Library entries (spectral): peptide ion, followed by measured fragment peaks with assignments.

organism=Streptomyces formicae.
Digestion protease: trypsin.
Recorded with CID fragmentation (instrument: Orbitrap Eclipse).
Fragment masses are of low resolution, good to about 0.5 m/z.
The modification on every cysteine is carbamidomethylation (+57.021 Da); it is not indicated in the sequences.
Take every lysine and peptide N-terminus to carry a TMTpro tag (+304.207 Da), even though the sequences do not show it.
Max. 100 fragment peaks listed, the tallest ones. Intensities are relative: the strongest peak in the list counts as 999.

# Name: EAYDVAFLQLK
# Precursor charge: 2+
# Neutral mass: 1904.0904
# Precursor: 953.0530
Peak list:
434.23=134 <b1>
441.17=46
451.29=211 <y1>
505.33=69 <b2>
552.27=49
564.40=138 <y2>
633.29=45
668.32=94 <b3>
669.32=49 <b3 iso1>
675.50=79 <y3-NH3>
692.45=142 <y3>
693.49=52 <y3 iso1>
730.31=52
743.39=77
779.91=54
783.36=318 <b4>
784.43=252
801.31=71
805.40=56 <y4>
805.72=62
806.34=253
806.66=77
822.46=45
832.47=999
833.37=59
835.25=53
838.03=52
840.41=48
842.80=66
860.82=65
861.37=46
871.43=45
874.31=46
880.33=91
882.43=246 <b5>
883.46=248
884.48=94
886.76=47
892.97=76
893.45=75
894.74=49
901.01=78
901.58=46
909.55=86
914.60=70
916.07=52
918.13=104
918.72=454
919.14=119
920.35=54
921.35=51
925.29=54
926.64=53
927.43=85
930.06=47
930.55=71
931.44=70
932.00=45
934.40=73
935.32=232
935.91=175
937.67=58
938.76=49
942.39=47
971.74=47
977.77=48
997.47=56
999.09=56
1023.17=65
1023.74=105 <y6>
1024.63=180
1059.69=60
1100.56=117 <b7>
1101.51=228
1122.71=183 <y7>
1123.71=240
1128.48=51
1213.65=123 <b8>
1214.64=315
1237.68=49 <y8>
1238.42=49
1238.86=167
1341.68=100 <b9>
1342.71=260
1343.55=59
1351.93=57
1401.80=175
1454.69=49 <b10>
1455.77=242
1472.67=107
1676.88=119
1744.92=110
1745.94=304
1746.94=93
1747.95=80
1748.91=150
1750.06=185
1750.95=320
1751.81=136
1752.15=104
Certainty: almost certain

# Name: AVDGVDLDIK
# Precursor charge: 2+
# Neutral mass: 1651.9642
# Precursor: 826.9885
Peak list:
305.20=35
348.22=40 <a1>
376.18=145 <b1>
451.33=367 <y1>
452.14=29 <y1 iso1>
475.36=130 <b2>
563.41=32
564.35=805 <y2>
564.86=40
565.41=32
575.35=23
589.43=35
590.31=806 <b3>
620.32=24
646.79=32
647.41=87 <b4>
662.41=24 <y3-NH3>
678.54=33
679.22=78
679.56=135 <y3>
680.47=23 <y3 iso1>
712.38=39
722.42=26
727.94=40
738.65=24
746.38=263 <b5>
753.93=22
761.46=39
766.34=58
767.15=22
774.41=31
779.36=49
786.69=40
789.04=28
791.32=32
792.03=145
792.56=580 <y4>
793.49=66 <y4 iso1>
796.59=55
800.82=105
805.51=24
809.15=32
809.59=70
810.51=36
814.60=22
817.97=198 <prec-H2O 2+>
818.52=33
861.46=511 <b6>
862.56=44 <b6 iso1>
866.34=24
889.61=37 <y5-H2O>
894.07=40
906.29=27
907.62=254 <y5>
918.37=22
974.49=167 <b7>
974.85=34
975.61=34
976.43=25
976.90=30
991.61=22
992.41=21
1006.52=22 <y6>
1027.20=22
1031.17=22
1044.26=22
1063.10=34
1063.58=941 <y7>
1064.60=105 <y7 iso1>
1089.55=999 <b8>
1090.47=123 <b8 iso1>
1091.05=29
1160.18=44
1164.50=25
1174.64=26 <a9>
1178.65=304 <y8>
1202.66=477 <b9>
1203.58=63 <b9 iso1>
1277.71=240 <y9>
1278.36=28
1278.68=54
1348.66=69
1405.81=32
1420.91=28
1421.88=23
1423.77=87
1474.93=29
1477.86=29
1478.87=26
1481.65=22
1491.84=108
1492.83=435
1493.79=182
1494.82=137
1495.86=549
1496.87=300
1497.85=317
1498.81=294
1499.74=30
1521.79=30
Certainty: almost certain

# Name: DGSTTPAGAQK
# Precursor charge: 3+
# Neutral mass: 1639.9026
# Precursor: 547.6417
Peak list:
226.16=27
281.05=93
281.71=34
290.18=132 <y2 2+>
323.09=30
325.69=69
326.13=28
345.52=41
354.22=129 <y4 2+>
354.68=29
374.64=86 <b5-H2O 2+>
375.15=35
383.73=31
388.28=32
420.29=29 <b1>
423.18=41
425.25=160
429.29=63
429.71=75
430.22=37
438.23=999 <y6 2+>
438.74=215
450.25=51
451.31=990 <y1>
452.42=118 <y1 iso1>
458.71=65
467.70=123 <b7 2+>
468.23=64
474.72=56
475.95=31
477.93=29
487.37=46
489.02=55
494.64=35
495.29=35
496.25=417 <b8 2+>
496.80=95
506.87=47
507.44=36
510.21=31
512.20=93
512.56=144
512.90=75
515.33=193
515.85=299
517.01=32
520.33=28
521.46=151
522.30=27
522.73=150 <b9-H2O 2+>
523.27=82
525.19=30
525.83=52
526.49=59
526.98=119
527.58=37
527.97=27
528.72=32
529.86=403
530.84=112
531.31=39
531.77=922 <b9 2+>
532.32=379
532.83=63
535.03=31
535.55=193
535.96=140
538.33=99
538.77=127
539.22=191 <y8 2+>
539.73=58
541.64=111 <prec-H2O 3+>
542.06=63
562.33=45
564.34=123 <b3>
565.29=44 <b3 iso1>
565.79=101
577.75=28
578.41=45
579.37=573 <y2>
580.33=69 <y2 iso1>
583.66=32
586.68=29
586.99=28
595.77=233 <b10 2+>
596.29=123
650.40=78 <y3>
665.39=50 <b4>
707.38=102 <y4>
708.44=29 <y4 iso1>
748.33=79
766.37=694 <b5>
767.42=168 <b5 iso1>
875.49=37 <y6>
934.45=152 <b7>
935.52=52 <b7 iso1>
991.52=51 <b8>
992.49=30 <b8 iso1>
1062.51=88 <b9>
1063.35=46 <b9 iso1>
Certainty: almost certain

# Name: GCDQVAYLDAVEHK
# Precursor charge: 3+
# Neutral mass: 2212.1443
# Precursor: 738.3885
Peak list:
294.72=265 <y2 2+>
388.27=120
392.14=163
432.62=332
433.26=136
444.25=185 <y5 2+>
444.64=211
451.34=839 <y1>
452.32=161 <y1 iso1>
461.17=133
462.21=108
463.29=239
468.21=488
468.75=291
502.28=117
522.32=109 <b2>
549.69=395 <b7 2+>
550.24=290
588.40=999 <y2>
589.39=378 <y2 iso1>
606.39=255 <b8 2+>
637.37=338 <b3>
651.36=137
668.93=126
675.45=174 <y9 2+>
676.19=116
678.26=182
685.49=211
686.33=350
689.47=112
694.88=110
695.38=129
697.88=180
698.38=135
699.37=420 <b10 2+>
700.00=192
700.59=192
703.36=417
703.88=796
704.95=186
705.36=192
705.93=124
707.05=122
708.45=160
709.06=122
711.52=183
712.37=884
713.90=127
716.98=204
717.51=879 <y3>
718.15=198
718.52=303
721.39=122
723.14=242
724.28=185
726.39=130
726.99=203
729.78=756
765.41=278 <b4>
789.24=122 <y11 2+>
789.60=108
816.56=252 <y4>
817.49=170 <y4 iso1>
864.40=386 <b5>
865.31=118 <b5 iso1>
871.44=109
872.05=107
881.88=201 <b13 2+>
882.45=569
882.96=241
887.49=231 <y5>
890.99=131
935.49=738 <b6>
936.48=371 <b6 iso1>
937.45=170
992.99=126
1002.53=179 <y6>
1003.45=127 <y6 iso1>
1016.48=160
1019.96=112
1027.02=209
1027.50=621
1027.95=402
1028.50=637
1028.98=842
1029.46=671
1029.97=756
1030.56=533
1031.07=216
1098.58=313 <b7>
1099.50=232 <b7 iso1>
1319.69=200
1321.64=116
1322.74=134
1326.54=182
1327.67=187
1496.65=118
1497.67=113
1625.73=122 <b12>
1626.72=188
Certainty: almost certain

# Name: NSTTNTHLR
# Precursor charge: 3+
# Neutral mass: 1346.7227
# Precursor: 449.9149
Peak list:
175.09=27 <y1>
213.17=17
216.04=13
244.66=12
263.62=39 <y4 2+>
272.04=39
272.62=33
281.12=62
281.60=44
286.14=54
288.18=65 <y2>
290.12=10
295.17=77
303.65=10
304.15=26
311.67=23
312.17=28
320.64=76 <y5 2+>
321.19=20
322.62=18
336.63=42
345.67=131 <b4-H2O 2+>
346.12=39
362.17=37
362.66=35
371.16=91 <y6 2+>
371.70=16
393.63=20
415.01=20
417.65=14
418.33=15
419.27=45 <b1>
421.69=20 <y7 2+>
423.23=25
423.77=39
425.22=90 <y3>
426.34=39
427.89=11
429.31=96
429.70=46
430.12=14
431.76=56
432.24=233
432.85=16
434.03=32
435.25=32
435.69=20
438.12=999
439.10=14
441.05=45
441.57=12
443.51=31
443.89=330 <prec-H2O 3+>
444.32=253
462.18=34
462.78=12
465.05=10
467.79=13
488.24=37 <b2-H2O>
506.29=83 <b2>
508.28=11
516.71=19
522.24=14
526.26=104 <y4>
527.32=20 <y4 iso1>
530.78=67 <b7 2+>
531.32=13
578.48=10
579.11=10
587.12=29
587.53=44
588.22=16
589.08=26
589.42=28
594.72=11
595.71=13
596.14=14
596.49=18
597.42=19
607.40=109 <b3>
608.27=13 <b3 iso1>
622.43=17
623.39=26
640.36=190 <y5>
641.32=43 <y5 iso1>
690.37=13
708.34=70 <b4>
709.37=13 <b4 iso1>
723.41=13
724.32=52
725.30=11
741.42=148 <y6>
742.31=42 <y6 iso1>
822.35=25 <b5>
923.52=11
Certainty: almost certain

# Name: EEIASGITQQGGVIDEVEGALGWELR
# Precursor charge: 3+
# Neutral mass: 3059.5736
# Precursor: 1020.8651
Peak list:
417.25=346 <y3>
418.14=194
451.21=161 <y8 2+>
571.28=121
603.32=215 <y4>
660.32=902 <y5>
661.34=613
662.36=154
676.44=220 <b3>
738.86=247
747.32=131 <b4>
748.55=186
753.35=235
773.37=650 <y6>
774.31=341 <y6 iso1>
775.46=135
779.32=175
787.88=179
788.37=313 <b13 2+>
788.97=115
789.45=126
834.26=118
844.40=230 <y7>
844.82=171
845.40=310
874.43=271
895.32=134
899.36=121
900.48=793
901.45=394 <y8>
902.37=272 <y8 iso1>
902.78=117
903.38=160
906.42=118
908.43=136
939.07=140
939.82=155
947.99=164
951.51=139
955.83=115
958.62=164
961.45=236
963.44=118
968.80=117
976.65=132
977.35=226
984.50=283
986.12=999
986.70=693
988.57=237
993.68=153
994.38=160
994.87=161
995.65=295
996.64=144
1003.43=759
1003.96=180
1004.55=752
1005.59=466
1030.57=309 <y9>
1031.53=173 <y9 iso1>
1081.03=120 <b18 2+>
1081.57=116
1105.72=118
1106.41=283
1109.98=472
1136.59=118
1144.64=205 <b20 2+>
1145.11=738
1145.56=638
1146.08=212
1158.60=146
1201.09=175
1201.60=489 <b21 2+>
1202.10=967
1202.60=257
1204.36=143
1229.73=123 <b22 2+>
1230.43=914
1231.11=169
1233.68=149 <b9>
1234.65=221
1235.64=159
1253.71=147
1309.66=141
1323.14=340 <b23 2+>
1323.60=660
1324.12=371
1361.66=171 <b10>
1362.55=138 <b10 iso1>
1373.63=184 <y12>
1374.63=254
1375.68=286
1388.19=183
1419.69=155
1445.04=123
1486.72=153 <y13>
1487.81=246
1575.95=157
1687.91=124 <b14>
Certainty: almost certain